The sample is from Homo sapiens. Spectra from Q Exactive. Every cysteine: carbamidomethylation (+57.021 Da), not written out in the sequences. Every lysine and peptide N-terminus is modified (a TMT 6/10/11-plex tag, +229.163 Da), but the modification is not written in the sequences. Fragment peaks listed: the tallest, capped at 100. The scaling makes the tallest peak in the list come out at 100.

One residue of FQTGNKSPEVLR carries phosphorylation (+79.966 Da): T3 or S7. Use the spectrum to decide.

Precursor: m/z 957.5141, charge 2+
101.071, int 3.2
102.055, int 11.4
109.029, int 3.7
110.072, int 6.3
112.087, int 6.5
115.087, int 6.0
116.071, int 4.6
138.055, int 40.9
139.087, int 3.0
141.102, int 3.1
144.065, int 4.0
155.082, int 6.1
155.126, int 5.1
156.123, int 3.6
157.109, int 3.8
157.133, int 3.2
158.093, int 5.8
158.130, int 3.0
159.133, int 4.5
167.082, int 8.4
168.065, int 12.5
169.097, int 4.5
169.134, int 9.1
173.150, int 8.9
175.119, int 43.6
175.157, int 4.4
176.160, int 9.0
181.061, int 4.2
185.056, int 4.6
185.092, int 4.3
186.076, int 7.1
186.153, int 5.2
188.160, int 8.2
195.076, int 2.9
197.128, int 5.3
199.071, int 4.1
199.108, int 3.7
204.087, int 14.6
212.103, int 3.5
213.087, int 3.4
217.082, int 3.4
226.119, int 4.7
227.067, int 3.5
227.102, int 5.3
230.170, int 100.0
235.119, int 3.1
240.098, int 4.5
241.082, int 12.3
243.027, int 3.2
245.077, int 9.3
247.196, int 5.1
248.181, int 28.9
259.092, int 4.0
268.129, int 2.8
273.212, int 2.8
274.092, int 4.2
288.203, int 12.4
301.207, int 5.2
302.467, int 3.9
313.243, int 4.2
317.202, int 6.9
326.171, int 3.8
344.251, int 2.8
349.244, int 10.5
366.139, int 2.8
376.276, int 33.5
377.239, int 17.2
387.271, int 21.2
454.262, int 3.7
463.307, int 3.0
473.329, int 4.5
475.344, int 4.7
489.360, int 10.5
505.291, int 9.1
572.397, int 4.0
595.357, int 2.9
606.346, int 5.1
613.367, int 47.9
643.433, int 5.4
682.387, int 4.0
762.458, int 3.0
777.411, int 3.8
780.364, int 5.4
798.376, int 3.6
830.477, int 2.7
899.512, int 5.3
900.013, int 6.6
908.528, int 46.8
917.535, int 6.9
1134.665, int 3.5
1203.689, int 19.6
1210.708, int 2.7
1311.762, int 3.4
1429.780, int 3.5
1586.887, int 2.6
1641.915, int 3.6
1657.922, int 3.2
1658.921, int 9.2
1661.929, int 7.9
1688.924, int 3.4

It is S7, and not T3, that fits b(5) at 777.411, y(6) at 780.364 and b(6) at 1134.665. The location is S7: FQTGNKS(ph)PEVLR.

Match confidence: high
Assigned peaks: cleaved tag 230.170, y(5) 613.367, prec-H3PO4++ 908.528, y(1) 175.119, y(3) 387.271, b(7)-H3PO4 1203.689, b(1) 377.239, y(2) 288.203, immonium E 102.055, a(1) 349.244, immonium R-NH3 112.087, y(1)-NH3 158.093, y(6) 780.364, b(3) 606.346, y(6)-H3PO4 682.387, y(1)-H2O 157.109, b(5) 777.411, int. PEV 326.171, b(9)-H3PO4 1429.780, b(6) 1134.665, y(10)-H3PO4 1311.762, immonium Q 101.071, y(5)-H2O 595.357, y(9)-H3PO4 1210.708